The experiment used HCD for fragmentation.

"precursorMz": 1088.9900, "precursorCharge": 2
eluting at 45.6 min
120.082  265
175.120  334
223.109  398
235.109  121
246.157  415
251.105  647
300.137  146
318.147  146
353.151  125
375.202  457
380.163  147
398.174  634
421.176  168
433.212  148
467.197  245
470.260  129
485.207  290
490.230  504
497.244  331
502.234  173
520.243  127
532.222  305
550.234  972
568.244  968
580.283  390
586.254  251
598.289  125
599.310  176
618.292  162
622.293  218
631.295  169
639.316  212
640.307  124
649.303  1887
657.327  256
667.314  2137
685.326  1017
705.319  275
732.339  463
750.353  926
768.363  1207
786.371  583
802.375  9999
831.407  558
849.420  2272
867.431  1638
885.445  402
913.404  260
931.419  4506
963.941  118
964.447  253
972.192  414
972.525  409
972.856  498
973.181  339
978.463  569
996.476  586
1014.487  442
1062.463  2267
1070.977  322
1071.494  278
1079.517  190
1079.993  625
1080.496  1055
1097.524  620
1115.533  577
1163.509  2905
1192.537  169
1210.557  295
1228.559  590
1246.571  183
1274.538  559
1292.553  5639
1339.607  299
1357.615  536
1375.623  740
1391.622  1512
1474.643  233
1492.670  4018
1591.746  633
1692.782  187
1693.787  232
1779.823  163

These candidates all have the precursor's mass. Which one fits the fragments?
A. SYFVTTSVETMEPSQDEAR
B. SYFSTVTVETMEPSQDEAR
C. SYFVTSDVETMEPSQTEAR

The answer is B.

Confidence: probable
Annotation: 120.082 F immonium, 175.120 y1, 223.109 a2, 235.109 int. FS, 246.157 y2, 251.105 b2, 375.202 y3, 380.163 b3-H2O, 398.174 b3, 467.197 b4-H2O, 485.207 b4, 490.230 y4, 568.244 b5-H2O, 586.254 b5, 618.292 y5, 657.327 a6, 667.314 b6-H2O, 685.326 b6, 705.319 y6, 768.363 b7-H2O, 786.371 b7, 802.375 y7, 867.431 b8-H2O, 885.445 b8, 913.404 y8-H2O, 931.419 y8, 963.941 y17^2, 964.447 y17^2 isotope, 996.476 b9-H2O, 1014.487 b9, 1062.463 y9, 1079.993 precursor-H2O^2, 1080.496 precursor-H2O^2 isotope, 1097.524 b10-H2O, 1115.533 b10, 1163.509 y10, 1228.559 b11-H2O, 1246.571 b11, 1274.538 y11-H2O, 1292.553 y11, 1357.615 b12-H2O, 1375.623 b12, 1391.622 y12, 1492.670 y13, 1591.746 y14, 1692.782 y15, 1693.787 y15 isotope, 1779.823 y16